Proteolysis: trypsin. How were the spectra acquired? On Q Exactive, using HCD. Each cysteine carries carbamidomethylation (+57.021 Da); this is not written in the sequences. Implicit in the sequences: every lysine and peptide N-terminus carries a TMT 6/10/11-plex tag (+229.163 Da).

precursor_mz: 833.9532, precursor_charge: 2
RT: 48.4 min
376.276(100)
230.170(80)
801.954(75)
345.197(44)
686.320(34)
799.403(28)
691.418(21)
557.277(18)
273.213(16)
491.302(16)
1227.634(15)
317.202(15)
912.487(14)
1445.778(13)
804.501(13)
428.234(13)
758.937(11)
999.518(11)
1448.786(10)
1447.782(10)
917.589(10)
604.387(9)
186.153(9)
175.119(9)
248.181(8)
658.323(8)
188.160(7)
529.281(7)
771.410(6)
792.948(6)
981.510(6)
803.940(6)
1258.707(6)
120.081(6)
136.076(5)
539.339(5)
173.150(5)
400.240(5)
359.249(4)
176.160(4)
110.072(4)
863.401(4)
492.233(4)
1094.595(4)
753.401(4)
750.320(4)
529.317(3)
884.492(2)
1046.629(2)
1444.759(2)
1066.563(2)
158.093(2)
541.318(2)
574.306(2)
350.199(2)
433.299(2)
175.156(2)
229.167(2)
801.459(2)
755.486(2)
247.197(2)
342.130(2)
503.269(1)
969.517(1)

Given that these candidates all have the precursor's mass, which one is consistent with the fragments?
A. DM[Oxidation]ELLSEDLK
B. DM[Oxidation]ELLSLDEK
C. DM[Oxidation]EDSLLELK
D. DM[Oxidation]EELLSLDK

Selected: D, DM[Oxidation]EELLSLDK.

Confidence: firm
Interpreted peaks: tag ion 230.170; a1 317.202; b1 345.197; y1-NH3 359.249; y1 376.276; b2-CH4SO 428.234; y2 491.302; b2 492.233; b3-CH4SO 557.277; y3 604.387; b4-CH4SO 686.320; y4 691.418; b4 750.320; b5-CH4SO 799.403; precursor-CH4SO^2+ 801.954; y5 804.501; b5 863.401; b6-CH4SO 912.487; y6 917.589; b7-CH4SO 999.518; y7 1046.629; b9-CH4SO 1227.634; y9-CH4SO 1258.707